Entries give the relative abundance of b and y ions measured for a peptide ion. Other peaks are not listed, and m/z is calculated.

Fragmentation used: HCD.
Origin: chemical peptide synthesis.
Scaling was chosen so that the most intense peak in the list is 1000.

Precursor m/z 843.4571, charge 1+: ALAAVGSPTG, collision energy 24
pic 177.087 intensité 7 y2
pic 185.128 intensité 9 b2
pic 256.166 intensité 57 b3
pic 274.140 intensité 297 y3
pic 327.203 intensité 304 b4
pic 361.172 intensité 197 y4
pic 418.193 intensité 137 y5
pic 426.271 intensité 435 b5
pic 483.293 intensité 140 b6
pic 517.262 intensité 282 y6
pic 570.325 intensité 1000 b7
pic 588.299 intensité 154 y7
pic 659.336 intensité 70 y8
pic 667.377 intensité 27 b8
pic 768.425 intensité 83 b9
pic 772.420 intensité 2 y9

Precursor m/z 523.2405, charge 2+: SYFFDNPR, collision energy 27
pic 175.119 intensité 15 y1
pic 251.103 intensité 706 b2
pic 272.172 intensité 97 y2
pic 324.659 intensité 11 y5^2+
pic 386.215 intensité 176 y3
pic 398.193 intensité 273 y6^2+
pic 479.725 intensité 23 y7^2+
pic 501.242 intensité 364 y4
pic 545.239 intensité 4 b4
pic 648.310 intensité 610 y5
pic 660.266 intensité 3 b5
pic 795.378 intensité 1000 y6
pic 958.442 intensité 6 y7

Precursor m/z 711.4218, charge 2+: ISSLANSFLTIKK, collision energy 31
pic 147.113 intensité 209 y1
pic 201.123 intensité 461 b2
pic 275.208 intensité 285 y2
pic 288.155 intensité 311 b3
pic 388.292 intensité 116 y3
pic 401.239 intensité 68 b4
pic 472.277 intensité 62 b5
pic 475.787 intensité 70 y8^2+
pic 489.340 intensité 279 y4
pic 511.306 intensité 158 y9^2+
pic 567.848 intensité 171 y10^2+
pic 586.320 intensité 30 b6
pic 602.424 intensité 104 y5
pic 611.364 intensité 444 y11^2+
pic 654.880 intensité 602 y12^2+
pic 673.352 intensité 28 b7
pic 749.492 intensité 182 y6
pic 820.420 intensité 27 b8
pic 836.524 intensité 308 y7
pic 950.567 intensité 788 y8
pic 1021.604 intensité 1000 y9
pic 1134.688 intensité 226 y10
pic 1221.720 intensité 402 y11
pic 1308.752 intensité 302 y12

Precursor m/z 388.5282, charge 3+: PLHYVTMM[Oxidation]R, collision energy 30
pic 174.605 intensité 18 b3^2+
pic 175.119 intensité 294 y1
pic 211.144 intensité 16 b2
pic 227.101 intensité 27 y3^2+
pic 256.137 intensité 92 b4^2+
pic 277.625 intensité 32 y4^2+
pic 305.671 intensité 19 b5^2+
pic 322.154 intensité 165 y2
pic 348.203 intensité 1000 b3
pic 356.195 intensité 32 b6^2+
pic 453.195 intensité 277 y3
pic 477.220 intensité 70 y7^2+
pic 511.266 intensité 422 b4
pic 533.762 intensité 118 y8^2+
pic 554.242 intensité 642 y4
pic 610.335 intensité 56 b5
pic 653.311 intensité 97 y5
pic 816.374 intensité 83 y6

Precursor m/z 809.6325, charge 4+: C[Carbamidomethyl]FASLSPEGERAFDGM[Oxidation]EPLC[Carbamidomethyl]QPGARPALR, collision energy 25
pic 175.119 intensité 150 y1
pic 308.106 intensité 627 b2
pic 379.143 intensité 535 b3
pic 456.293 intensité 60 y4
pic 466.175 intensité 123 b4
pic 668.369 intensité 225 y12^2+
pic 782.048 intensité 72 y21^3+
pic 834.919 intensité 285 y15^2+
pic 857.413 intensité 757 y23^3+
pic 886.423 intensité 951 y24^3+
pic 892.433 intensité 73 y16^2+
pic 924.118 intensité 359 y25^3+
pic 953.129 intensité 764 y26^3+
pic 976.808 intensité 1000 y27^3+
pic 1025.831 intensité 54 y28^3+

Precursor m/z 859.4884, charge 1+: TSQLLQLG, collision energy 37
pic 189.087 intensité 129 b2
pic 189.123 intensité 25 y2
pic 317.146 intensité 1000 b3
pic 317.182 intensité 42 y3
pic 430.230 intensité 744 b4
pic 543.314 intensité 122 b5
pic 671.372 intensité 22 b6

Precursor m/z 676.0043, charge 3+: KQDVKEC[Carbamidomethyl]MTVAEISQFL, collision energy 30
pic 132.102 intensité 230 y1
pic 257.161 intensité 27 b2
pic 279.170 intensité 665 y2
pic 372.188 intensité 67 b3
pic 471.256 intensité 127 b4
pic 494.261 intensité 33 y4
pic 560.760 intensité 36 b9^2+
pic 599.351 intensité 32 b5
pic 610.294 intensité 159 b10^2+
pic 645.813 intensité 235 b11^2+
pic 710.334 intensité 1000 b12^2+
pic 728.394 intensité 25 b6
pic 766.876 intensité 294 b13^2+
pic 778.378 intensité 20 y13^2+
pic 810.392 intensité 137 b14^2+
pic 874.421 intensité 257 b15^2+
pic 947.956 intensité 29 b16^2+
pic 1019.465 intensité 19 b8

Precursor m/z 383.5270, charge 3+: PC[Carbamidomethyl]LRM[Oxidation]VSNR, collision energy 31
pic 175.119 intensité 193 y1
pic 258.091 intensité 111 b2
pic 264.142 intensité 38 b4^2+
pic 289.162 intensité 43 y2
pic 337.659 intensité 20 b5^2+
pic 376.194 intensité 192 y3
pic 389.703 intensité 53 y6^2+
pic 446.245 intensité 302 y7^2+
pic 475.262 intensité 94 y4
pic 526.260 intensité 1000 y8^2+
pic 622.298 intensité 30 y5

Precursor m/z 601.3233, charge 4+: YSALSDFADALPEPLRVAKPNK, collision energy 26
pic 131.081 intensité 2 y2^2+
pic 147.113 intensité 3 y1
pic 251.103 intensité 28 b2
pic 261.156 intensité 3 y2
pic 322.140 intensité 14 b3
pic 358.208 intensité 30 y3
pic 416.919 intensité 111 y11^3+
pic 435.224 intensité 23 b4
pic 454.614 intensité 17 y12^3+
pic 486.303 intensité 4 y4
pic 511.827 intensité 38 y9^2+
pic 516.635 intensité 5 y14^3+
pic 522.256 intensité 8 b5
pic 540.314 intensité 5 y15^3+
pic 576.348 intensité 15 y10^2+
pic 624.875 intensité 1000 y11^2+
pic 637.283 intensité 45 b6
pic 656.690 intensité 11 y18^3+
pic 681.417 intensité 96 y12^2+
pic 694.385 intensité 12 y19^3+
pic 716.935 intensité 89 y13^2+
pic 718.064 intensité 18 y20^3+
pic 747.074 intensité 5 y21^3+
pic 774.449 intensité 182 y14^2+
pic 784.351 intensité 45 b7
pic 809.967 intensité 73 y15^2+
pic 855.388 intensité 11 b8
pic 883.502 intensité 16 y16^2+
pic 941.015 intensité 11 y17^2+
pic 970.415 intensité 78 b9
pic 984.531 intensité 33 y18^2+
pic 1022.647 intensité 5 y9
pic 1041.073 intensité 2 y19^2+
pic 1041.452 intensité 92 b10
pic 1154.536 intensité 3 b11

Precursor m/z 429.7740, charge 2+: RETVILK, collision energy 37
pic 147.113 intensité 869 y1
pic 260.197 intensité 210 y2
pic 286.151 intensité 37 b2
pic 387.199 intensité 219 b3
pic 486.267 intensité 1000 b4
pic 599.351 intensité 775 b5
pic 712.435 intensité 100 b6